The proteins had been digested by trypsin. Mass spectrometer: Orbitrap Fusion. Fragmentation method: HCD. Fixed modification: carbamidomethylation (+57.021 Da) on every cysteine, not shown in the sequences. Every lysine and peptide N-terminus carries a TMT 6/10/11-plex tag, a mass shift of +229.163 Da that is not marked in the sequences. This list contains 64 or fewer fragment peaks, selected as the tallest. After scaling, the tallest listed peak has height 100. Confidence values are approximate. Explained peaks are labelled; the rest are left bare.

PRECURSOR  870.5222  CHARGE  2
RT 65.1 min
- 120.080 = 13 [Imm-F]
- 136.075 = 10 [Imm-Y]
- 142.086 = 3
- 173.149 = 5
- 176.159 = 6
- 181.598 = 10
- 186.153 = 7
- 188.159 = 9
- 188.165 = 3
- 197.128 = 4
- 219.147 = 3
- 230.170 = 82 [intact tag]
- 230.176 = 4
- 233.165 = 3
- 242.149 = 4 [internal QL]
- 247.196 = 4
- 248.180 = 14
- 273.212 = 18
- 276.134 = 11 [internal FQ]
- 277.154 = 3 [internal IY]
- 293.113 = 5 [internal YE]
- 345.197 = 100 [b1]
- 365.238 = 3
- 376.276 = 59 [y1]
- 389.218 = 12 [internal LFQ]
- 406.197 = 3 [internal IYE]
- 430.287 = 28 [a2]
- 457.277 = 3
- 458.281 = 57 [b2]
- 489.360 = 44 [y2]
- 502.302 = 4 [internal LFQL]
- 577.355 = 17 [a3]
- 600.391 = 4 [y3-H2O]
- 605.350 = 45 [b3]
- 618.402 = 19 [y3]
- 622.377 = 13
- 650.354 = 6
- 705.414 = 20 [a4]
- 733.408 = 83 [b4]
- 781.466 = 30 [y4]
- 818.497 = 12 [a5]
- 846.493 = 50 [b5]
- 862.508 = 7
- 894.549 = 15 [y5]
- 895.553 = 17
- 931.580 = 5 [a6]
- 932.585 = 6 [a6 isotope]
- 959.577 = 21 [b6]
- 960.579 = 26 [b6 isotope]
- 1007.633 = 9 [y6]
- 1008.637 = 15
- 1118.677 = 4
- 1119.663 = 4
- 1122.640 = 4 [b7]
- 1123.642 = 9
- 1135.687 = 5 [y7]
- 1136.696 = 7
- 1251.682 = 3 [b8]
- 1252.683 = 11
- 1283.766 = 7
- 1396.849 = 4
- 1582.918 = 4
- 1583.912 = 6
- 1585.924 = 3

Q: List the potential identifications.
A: DLFQLIYELK
Posterior probability: 0.99
Runners-up: none

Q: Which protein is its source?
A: Disabled homolog 1 (Dab1, Q8CJH2), residues 156 to 165.

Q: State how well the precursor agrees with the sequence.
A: We calculate m/z 870.5210, so the error is +1.3 ppm.

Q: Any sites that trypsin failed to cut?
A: The peptide contains none.